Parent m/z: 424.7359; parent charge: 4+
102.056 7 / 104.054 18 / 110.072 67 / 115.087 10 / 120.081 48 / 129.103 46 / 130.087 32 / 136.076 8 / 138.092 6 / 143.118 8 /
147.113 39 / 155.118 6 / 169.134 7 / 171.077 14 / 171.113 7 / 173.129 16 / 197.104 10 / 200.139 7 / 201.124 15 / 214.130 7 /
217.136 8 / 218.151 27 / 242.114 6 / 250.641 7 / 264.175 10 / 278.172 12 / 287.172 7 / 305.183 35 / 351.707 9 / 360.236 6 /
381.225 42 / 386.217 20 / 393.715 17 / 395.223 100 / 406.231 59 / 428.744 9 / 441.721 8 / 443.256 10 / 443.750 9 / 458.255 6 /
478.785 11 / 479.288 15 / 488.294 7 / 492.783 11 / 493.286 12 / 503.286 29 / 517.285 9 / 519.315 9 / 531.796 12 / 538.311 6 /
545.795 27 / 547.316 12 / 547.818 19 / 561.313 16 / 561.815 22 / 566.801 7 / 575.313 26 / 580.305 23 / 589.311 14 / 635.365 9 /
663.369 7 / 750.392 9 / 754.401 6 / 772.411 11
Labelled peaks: 147.11 = y1 +K, 218.15 = y2 +A, 305.18 = y3 +S, 406.23 = y4 +T, 519.32 = y5 +I, 663.37 = y7 +GS, 278.17 = b4^2+, 351.71 = b5^2+ +F, 395.22 = b6^2+ +S, 443.75 = b7^2+ +P, 517.29 = b8^2+ +F, 545.80 = b9^2+ +G, 589.31 = b10^2+ +S, 129.10 = y1-H2O, 130.09 = y1-NH3, 200.14 = y2-H2O, 201.12 = y2-NH3, 287.17 = y3-H2O, 538.31 = b4-NH3, 772.41 = b6-NH3, 386.22 = b6-H2O^2+, 580.31 = b10-H2O^2+, 102.06 = E immonium, 120.08 = F immonium
Assignment: LRREFSPFGSITSAK (very strong, 99%)
Mods: none
Formula: C76H122N22O22
Theoretical neutral mass: 1694.9104 Da
Precursor mass error: +2.4 ppm
Share of listed intensity explained: 52%
Backbone bonds with an ion: 11 of 14
Source protein: Polyadenylate-binding protein (Pabpc4, Q6PHQ9)
Residues: 310-324
Residues the ladder does not order: L1-E4

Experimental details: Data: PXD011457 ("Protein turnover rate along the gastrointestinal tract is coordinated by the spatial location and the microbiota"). Sampled organism(s): Mus musculus. The sample: fraction: SAX fraction pH 11. The proteins underwent trypsin digestion. Fragmented using HCD.